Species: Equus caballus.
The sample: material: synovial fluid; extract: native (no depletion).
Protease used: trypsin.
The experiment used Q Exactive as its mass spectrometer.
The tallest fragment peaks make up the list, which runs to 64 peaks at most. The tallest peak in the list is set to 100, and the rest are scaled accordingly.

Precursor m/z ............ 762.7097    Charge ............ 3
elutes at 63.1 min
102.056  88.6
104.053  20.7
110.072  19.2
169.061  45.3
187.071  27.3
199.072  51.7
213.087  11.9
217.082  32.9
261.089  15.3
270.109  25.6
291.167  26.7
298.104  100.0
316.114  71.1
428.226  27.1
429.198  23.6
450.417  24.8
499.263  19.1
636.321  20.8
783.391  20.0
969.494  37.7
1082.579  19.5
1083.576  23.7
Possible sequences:
  (+42.01)-GSELETAMETLISVFHAHSGK: 99%
Modifications: acetylation on the N-terminus
Elemental formula: C99H156N26O34S
Error: +3.3 ppm
Intensity explained: 92%
Bond coverage: 10 of 20
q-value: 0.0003
Observed mass: 2285.107 Da
Stretches of unproven order: G1-S2, E5-L11, S13-V14, S19-K21
Assigned peaks:
- 102.056: immonium E
- 104.053: immonium M
- 110.072: immonium H
- 169.061: b2-H2O
- 187.071: b2
- 199.072: internal-SE-H2O
- 217.082: internal-SE
- 261.089: internal-ME
- 291.167: y3
- 298.104: b3-H2O
- 316.114: b3
- 428.226: y4
- 429.198: b4
- 499.263: y5
- 636.321: y6
- 783.391: y7
- 969.494: y9
- 1082.579: y10
- 1083.576: y10 13C